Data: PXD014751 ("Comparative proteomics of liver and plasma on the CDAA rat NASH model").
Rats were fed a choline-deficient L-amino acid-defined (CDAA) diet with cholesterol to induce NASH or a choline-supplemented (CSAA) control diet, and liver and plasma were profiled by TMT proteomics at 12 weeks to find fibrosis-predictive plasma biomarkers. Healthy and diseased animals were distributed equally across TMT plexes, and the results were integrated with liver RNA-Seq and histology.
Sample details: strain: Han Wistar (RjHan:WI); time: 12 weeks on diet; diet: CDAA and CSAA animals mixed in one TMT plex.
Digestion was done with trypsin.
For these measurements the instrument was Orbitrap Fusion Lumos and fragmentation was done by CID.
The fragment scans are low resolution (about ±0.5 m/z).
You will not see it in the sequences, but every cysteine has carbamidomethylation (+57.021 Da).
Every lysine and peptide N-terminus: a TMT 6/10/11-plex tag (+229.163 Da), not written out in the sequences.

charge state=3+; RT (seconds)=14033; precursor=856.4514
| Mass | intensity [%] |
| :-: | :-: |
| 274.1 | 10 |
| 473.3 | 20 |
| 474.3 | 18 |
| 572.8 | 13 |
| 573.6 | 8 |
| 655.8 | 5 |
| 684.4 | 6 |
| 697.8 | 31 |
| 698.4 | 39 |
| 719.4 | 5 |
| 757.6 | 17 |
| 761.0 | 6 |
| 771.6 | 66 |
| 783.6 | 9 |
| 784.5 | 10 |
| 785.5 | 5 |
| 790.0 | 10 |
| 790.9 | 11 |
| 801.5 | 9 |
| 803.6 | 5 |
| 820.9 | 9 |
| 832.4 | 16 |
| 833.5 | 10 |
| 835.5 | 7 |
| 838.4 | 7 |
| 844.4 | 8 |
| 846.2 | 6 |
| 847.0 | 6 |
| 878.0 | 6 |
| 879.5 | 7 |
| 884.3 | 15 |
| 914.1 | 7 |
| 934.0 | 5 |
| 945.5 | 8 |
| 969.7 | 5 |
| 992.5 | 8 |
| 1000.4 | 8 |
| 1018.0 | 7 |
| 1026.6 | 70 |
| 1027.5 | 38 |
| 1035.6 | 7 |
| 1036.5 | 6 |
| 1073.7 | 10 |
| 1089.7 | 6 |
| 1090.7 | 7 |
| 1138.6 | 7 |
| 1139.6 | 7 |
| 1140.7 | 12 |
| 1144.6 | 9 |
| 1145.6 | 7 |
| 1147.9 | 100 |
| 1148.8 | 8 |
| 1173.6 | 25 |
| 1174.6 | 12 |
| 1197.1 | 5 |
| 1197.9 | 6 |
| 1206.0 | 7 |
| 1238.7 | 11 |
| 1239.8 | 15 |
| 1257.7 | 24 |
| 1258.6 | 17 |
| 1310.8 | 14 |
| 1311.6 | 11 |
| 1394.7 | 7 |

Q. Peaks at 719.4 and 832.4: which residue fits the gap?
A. The gap amounts to 113.0; the matching residue is leucine or isoleucine (L/I) at residue mass 113.1.

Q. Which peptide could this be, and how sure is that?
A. CIESLLQAIHFPQPLSDDVR
Confidence: near certain

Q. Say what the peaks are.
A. {"274.1": "y2", "801.5": "y7", "1026.6": "y9", "1173.6": "y10", "1310.8": "y11", "655.8": "y11(2+)", "1089.7": "y19(2+)", "719.4": "b4", "832.4": "b5", "945.5": "b6", "473.3": "b6(2+)", "1073.7": "b7", "1144.6": "b8", "572.8": "b8(2+)", "1257.7": "b9", "1394.7": "b10", "698.4": "b10(2+)", "771.6": "b11(2+)", "884.3": "b13(2+)", "1147.9": "b18(2+)", "1197.1": "b19(2+)", "1239.8": "b9-18", "1138.6": "b18-18(2+)", "833.5": "b5 13C", "1027.5": "y9 13C", "1145.6": "b8 13C", "1174.6": "y10 13C", "1258.6": "b9 13C", "1311.6": "y11 13C"}

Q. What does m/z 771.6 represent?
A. The signal at m/z 771.6 is annotated b11(2+): the first 11 residues (CIESLLQAIHF), charge 2+.

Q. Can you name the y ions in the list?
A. y2, y7, y9, y10, y11 and y19.

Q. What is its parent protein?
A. Glucokinase regulatory protein (Gckr, Q07071), residues 534 to 553.